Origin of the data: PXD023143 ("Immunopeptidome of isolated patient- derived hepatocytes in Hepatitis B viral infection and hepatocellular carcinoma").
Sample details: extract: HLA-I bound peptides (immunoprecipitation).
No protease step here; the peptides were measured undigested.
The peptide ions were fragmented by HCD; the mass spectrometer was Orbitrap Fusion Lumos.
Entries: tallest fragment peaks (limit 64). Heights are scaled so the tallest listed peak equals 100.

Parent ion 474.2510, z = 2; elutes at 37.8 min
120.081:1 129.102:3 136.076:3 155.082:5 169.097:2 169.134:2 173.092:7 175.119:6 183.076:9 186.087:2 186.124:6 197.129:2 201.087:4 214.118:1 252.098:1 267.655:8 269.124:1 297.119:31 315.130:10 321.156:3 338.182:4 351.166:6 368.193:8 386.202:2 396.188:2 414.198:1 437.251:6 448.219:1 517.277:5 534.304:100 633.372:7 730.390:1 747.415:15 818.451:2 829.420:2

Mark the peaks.
175.119: y1 +R, 338.182: y2 +Y, 437.251: y3 +V, 534.304: y4 +P, 267.655: y4++, 633.372: y5 +V, 747.415: y6 +N, 818.451: y7 +A, 201.087: b2 +EA, 315.130: b3 +N, 414.198: b4 +V, 321.156: y2-NH3, 517.277: y4-NH3, 730.390: y6-NH3, 183.076: b2-H2O, 297.119: b3-H2O, 396.188: b4-H2O, 173.092: a2, 386.202: a4, 169.134: int. VP-CO, 186.087: int. AN, 186.124: int. NV-CO, 197.129: int. VP, 214.118: int. NV, 136.076: immonium Y

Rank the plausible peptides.
EANVPVYR (0.99)

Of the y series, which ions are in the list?
y1, y2, y3, y4, y5, y6 and y7.

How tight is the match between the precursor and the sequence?
Referenced to the computed m/z of 474.2509, the error is +0.2 ppm.

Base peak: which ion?
For m/z 534.304, the assignment is y4: the last 4 residues (PVYR), charge 1+.